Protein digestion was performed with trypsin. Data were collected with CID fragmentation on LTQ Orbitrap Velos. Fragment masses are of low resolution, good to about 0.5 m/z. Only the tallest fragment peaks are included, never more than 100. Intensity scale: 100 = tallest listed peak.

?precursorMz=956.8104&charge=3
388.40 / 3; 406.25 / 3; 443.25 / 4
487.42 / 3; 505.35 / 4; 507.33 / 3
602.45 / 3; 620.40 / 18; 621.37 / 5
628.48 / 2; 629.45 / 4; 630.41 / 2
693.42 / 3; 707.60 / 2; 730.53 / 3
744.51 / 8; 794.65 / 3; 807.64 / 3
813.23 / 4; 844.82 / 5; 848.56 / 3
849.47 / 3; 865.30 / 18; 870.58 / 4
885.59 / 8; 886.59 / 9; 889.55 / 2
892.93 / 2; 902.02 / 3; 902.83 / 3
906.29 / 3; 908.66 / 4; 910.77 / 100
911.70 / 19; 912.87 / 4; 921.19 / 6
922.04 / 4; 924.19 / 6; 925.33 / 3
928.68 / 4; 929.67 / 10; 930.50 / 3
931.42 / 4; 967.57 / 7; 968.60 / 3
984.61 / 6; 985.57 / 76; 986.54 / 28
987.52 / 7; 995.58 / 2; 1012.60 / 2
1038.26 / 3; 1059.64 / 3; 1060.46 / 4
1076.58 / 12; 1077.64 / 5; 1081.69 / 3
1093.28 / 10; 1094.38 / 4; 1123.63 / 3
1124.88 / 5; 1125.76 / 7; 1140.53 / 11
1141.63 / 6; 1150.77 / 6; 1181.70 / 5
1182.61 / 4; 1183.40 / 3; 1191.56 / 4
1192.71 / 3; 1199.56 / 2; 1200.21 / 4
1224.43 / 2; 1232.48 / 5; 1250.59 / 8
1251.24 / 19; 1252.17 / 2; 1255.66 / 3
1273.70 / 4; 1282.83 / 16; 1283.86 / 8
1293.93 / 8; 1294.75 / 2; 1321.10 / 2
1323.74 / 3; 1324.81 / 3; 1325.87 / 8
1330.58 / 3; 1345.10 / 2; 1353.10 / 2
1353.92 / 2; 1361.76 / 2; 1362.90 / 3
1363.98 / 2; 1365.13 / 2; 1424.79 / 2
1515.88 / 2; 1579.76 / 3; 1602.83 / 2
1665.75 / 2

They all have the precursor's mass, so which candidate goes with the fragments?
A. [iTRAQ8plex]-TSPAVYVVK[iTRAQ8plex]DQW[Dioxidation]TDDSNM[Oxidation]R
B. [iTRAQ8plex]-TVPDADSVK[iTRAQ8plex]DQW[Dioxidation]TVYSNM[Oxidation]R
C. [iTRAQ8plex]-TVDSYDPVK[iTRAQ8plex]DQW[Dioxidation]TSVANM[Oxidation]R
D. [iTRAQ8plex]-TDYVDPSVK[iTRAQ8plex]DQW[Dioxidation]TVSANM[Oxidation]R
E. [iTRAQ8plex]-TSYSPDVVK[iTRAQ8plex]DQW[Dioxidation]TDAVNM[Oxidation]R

[iTRAQ8plex]-TVDSYDPVK[iTRAQ8plex]DQW[Dioxidation]TSVANM[Oxidation]R, choice C. Match counts for b and y ions: 6 for A, 9 for B, 23 for C, 19 for D and 4 for E.

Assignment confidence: probable
Fragment matches:
  985.57 b6
  986.54 b6+i
  865.30 b10^2
  620.40 b3
  1140.53 y9
  744.51 y16-H2O^3
  1141.63 y9+i
  621.37 b3+i
  870.58 b5
  505.35 b2
  1081.69 y15^2
  507.33 y4
  1038.26 b12^2
  807.64 b9^2
  406.25 b1
  693.42 y6
  1255.66 y10
  1012.60 y8
  628.48 y10^2